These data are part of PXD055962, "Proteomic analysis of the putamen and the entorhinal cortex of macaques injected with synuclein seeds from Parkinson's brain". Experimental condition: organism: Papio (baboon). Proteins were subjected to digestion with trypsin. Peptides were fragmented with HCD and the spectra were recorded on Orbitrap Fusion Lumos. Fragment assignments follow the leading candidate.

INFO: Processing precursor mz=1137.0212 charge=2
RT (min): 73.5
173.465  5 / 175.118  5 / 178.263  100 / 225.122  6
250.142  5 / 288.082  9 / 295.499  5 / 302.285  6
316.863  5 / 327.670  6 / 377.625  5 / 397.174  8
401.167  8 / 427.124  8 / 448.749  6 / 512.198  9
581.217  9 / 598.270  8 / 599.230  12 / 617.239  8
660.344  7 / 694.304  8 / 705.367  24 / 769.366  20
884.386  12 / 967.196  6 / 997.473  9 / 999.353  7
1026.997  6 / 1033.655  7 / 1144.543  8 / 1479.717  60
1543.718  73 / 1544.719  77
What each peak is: 175.118 (y1) | 769.366 (y6) | 884.386 (y7) | 997.473 (y8) | 1144.543 (y9) | 1543.718 (y13) | 617.239 (b6) | 705.367 (y6-CH4SO) | 1479.717 (y13-CH4SO) | 225.122 (b2-H2O) | 397.174 (b4-H2O) | 512.198 (b5-H2O) | 599.230 (b6-H2O) | 288.082 (internal-GDD) | 401.167 (internal-LGDD) | 1544.719 (y13+i)
Interpretation: ELGDDSLPSSQFLDGM(ox)NYLR (prob. 0.90)
Modified residues: oxidation on M16 | Precursor error: -1.7 ppm | Share of listed intensity explained: 62% | Cleavages seen: 7 of 19 | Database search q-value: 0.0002 | Source protein: Ankyrin 2 (ANK2, A0A2I3MZ30) | Location: 884-903 | Order not fixed by the main ion series: E1-S6, P8-Q11, G15-L19